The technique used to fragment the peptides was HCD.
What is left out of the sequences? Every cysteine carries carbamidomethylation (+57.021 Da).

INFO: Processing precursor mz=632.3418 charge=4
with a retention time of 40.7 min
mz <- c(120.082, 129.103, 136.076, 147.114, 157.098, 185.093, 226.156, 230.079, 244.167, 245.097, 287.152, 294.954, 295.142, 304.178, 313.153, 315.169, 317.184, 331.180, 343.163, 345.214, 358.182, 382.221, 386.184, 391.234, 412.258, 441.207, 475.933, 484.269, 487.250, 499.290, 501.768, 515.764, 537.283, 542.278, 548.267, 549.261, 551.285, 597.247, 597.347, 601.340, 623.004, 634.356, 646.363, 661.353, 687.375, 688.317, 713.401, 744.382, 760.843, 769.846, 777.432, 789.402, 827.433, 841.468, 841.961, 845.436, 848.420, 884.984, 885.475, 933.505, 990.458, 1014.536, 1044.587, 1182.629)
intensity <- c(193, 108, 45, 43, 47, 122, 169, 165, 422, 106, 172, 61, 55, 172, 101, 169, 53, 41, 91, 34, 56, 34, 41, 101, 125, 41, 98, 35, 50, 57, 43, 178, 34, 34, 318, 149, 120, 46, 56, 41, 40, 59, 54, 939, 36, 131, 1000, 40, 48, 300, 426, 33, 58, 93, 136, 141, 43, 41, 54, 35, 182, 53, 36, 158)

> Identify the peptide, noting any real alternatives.
FRPM(+15.99)LPSQGAPQRPLSTFSPAPK, 99%

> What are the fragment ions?
- 713.401: y13++
- 661.353: b5
- 777.432: y15++
- 244.167: y2
- 548.267: b4
- 120.082: imm F
- 515.764: b9++
- 287.152: b2-NH3
- 304.178: b2
- 315.169: y6-NH3++
- 226.156: y2-H2O
- 845.436: b7
- 412.258: y4
- 185.093: int. PS
- 551.285: b10++
- 129.103: y1-H2O
- 245.097: int. PM(+15.99)
- 313.153: int. PSQ
- 475.933: y13+++
- 841.468: y16++
- 827.433: b7-H2O
- 499.290: y5
- 358.182: int. PM(+15.99)L
- 295.142: int. PSQ-H2O
- 646.363: y6
- 1014.536: b18++
- 487.250: b8++
- 157.098: int. PS-CO
- 147.114: y1
- 884.984: y17++
- 331.180: b5++
- 1044.587: y10
- 933.505: y18++
- 484.269: b4-CH4SO
- 382.221: int. PQR
- 542.278: b10-H2O++

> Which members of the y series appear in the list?
y1, y2, y4, y5, y6, y10, y13, y15, y16, y17 and y18.

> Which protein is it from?
Transcription factor 19 (TCF19, Q9Y242), residues 149 to 171.

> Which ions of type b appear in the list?
b2, b4, b5, b7, b8, b9, b10 and b18.